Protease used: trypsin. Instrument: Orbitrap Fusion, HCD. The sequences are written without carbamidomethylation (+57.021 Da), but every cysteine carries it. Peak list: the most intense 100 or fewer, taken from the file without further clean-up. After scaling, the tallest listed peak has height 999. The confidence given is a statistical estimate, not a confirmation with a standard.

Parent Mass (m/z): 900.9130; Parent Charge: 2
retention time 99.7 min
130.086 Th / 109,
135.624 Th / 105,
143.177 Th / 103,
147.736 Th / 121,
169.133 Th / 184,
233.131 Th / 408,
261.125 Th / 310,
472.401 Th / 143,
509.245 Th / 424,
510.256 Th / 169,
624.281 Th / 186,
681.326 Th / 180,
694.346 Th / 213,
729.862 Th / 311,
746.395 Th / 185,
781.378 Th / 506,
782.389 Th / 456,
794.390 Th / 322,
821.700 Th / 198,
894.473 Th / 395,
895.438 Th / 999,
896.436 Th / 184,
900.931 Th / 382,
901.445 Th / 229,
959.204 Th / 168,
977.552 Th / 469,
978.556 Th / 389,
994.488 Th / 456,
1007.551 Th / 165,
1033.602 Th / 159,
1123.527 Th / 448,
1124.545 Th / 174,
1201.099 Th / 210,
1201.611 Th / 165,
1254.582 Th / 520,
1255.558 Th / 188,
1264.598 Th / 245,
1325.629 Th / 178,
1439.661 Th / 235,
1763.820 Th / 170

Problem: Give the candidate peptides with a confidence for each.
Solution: M(ox)LTNAMEVTGLDGNYR [high]

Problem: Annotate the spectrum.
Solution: y_4 = 509.25; y_5 = 624.28; y_7 = 794.39; y_8 = 895.44; y_9 = 994.49; y_10 = 1123.53; y_11 = 1254.58; y_12 = 1325.63; y_13 = 1439.66; b_2 = 261.13; a_2 = 233.13; y_8 isotope = 896.44

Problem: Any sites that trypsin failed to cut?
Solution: None.